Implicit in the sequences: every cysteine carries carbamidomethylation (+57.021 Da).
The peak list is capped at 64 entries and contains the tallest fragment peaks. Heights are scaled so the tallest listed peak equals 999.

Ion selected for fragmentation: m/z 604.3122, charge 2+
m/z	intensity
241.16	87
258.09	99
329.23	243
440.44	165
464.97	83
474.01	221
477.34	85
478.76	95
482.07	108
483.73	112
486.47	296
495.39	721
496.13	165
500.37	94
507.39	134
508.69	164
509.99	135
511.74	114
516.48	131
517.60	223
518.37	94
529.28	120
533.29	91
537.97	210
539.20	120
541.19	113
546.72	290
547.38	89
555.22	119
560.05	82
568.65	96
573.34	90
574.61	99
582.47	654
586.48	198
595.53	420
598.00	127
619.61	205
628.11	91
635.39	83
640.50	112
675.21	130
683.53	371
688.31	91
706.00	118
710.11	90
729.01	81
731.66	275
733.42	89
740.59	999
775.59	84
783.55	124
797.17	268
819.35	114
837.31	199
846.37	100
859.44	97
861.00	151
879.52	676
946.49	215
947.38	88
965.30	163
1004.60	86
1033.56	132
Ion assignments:
| m/z | ion |
|---|---|
| 477.34 | y4 |
| 635.39 | y6 |
| 879.52 | y8 |
| 440.44 | y8^2 |
| 329.23 | b3 |
| 573.34 | b5 |
| 859.44 | b8 |
| 946.49 | b9 |
| 1033.56 | b10 |
| 595.53 | precursor-18^2 |
| 947.38 | b9 13C |
Putative peptide: TARPFGTQSSR
Posterior probability: 0.99
Could also be: none
Precursor error: -0.6 ppm | Share of listed intensity explained: 20% | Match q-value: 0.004 | Protein match: Synaptopodin (SYNPO, A0A6J0UP34) | Observed mass: 1206.610 Da

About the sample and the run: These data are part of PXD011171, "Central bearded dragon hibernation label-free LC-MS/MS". This one is from Pogona vitticeps. The proteins had been digested by trypsin. Spectra from Orbitrap Fusion Lumos. Fragment tolerance: 0.5 m/z.